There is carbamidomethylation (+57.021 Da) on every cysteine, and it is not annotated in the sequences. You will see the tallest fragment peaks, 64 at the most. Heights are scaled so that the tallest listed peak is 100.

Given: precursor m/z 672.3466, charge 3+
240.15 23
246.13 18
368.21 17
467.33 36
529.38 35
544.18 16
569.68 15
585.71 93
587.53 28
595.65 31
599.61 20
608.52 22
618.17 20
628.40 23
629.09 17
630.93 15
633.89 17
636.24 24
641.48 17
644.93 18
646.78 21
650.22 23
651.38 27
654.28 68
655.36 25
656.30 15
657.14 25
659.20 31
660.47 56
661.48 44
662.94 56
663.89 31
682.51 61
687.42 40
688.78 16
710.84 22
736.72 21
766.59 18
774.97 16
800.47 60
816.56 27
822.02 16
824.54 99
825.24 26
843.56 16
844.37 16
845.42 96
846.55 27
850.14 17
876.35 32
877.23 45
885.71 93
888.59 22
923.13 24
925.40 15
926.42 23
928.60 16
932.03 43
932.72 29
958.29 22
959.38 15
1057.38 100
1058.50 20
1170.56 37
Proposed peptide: NMAEQIIQEIYSQVQSK[Label:13C(6)] (very high)
PTMs: a heavy SILAC label on K17; Mass error: +2.1 ppm; Cleavages seen: 13 of 16; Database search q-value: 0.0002; Taxon: Mus musculus
Identified fragments: 240.15: y2 | 246.13: b2 | 368.21: y3 | 467.33: y4 | 529.38: b9++ | 585.71: b10++ | 595.65: y5 | 608.52: y10++ | 682.51: y6 | 687.42: b6 | 710.84: b12++ | 774.97: b13++ | 800.47: b7 | 824.54: b14++ | 845.42: y7 | 846.55: y7 isotope | 850.14: y14++ | 885.71: y15++ | 888.59: b15++ | 923.13: b16-H2O++ | 928.60: b8 | 932.03: b16++ | 1057.38: b9 | 1058.50: b9 isotope | 1170.56: b10

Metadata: The sample analysed here came from Mus musculus. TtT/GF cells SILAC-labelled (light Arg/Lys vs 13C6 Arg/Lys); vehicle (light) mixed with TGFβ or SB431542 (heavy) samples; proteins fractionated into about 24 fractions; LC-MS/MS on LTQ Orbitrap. Experimental condition: strain: TtT/GF; material: cultured cells; silac mix: vehicle (light) and TGFβ (heavy); fraction: fraction 4. Protease used: trypsin. Instrument = LTQ Orbitrap. Low-resolution MS/MS; allow 0.5 m/z on fragment masses.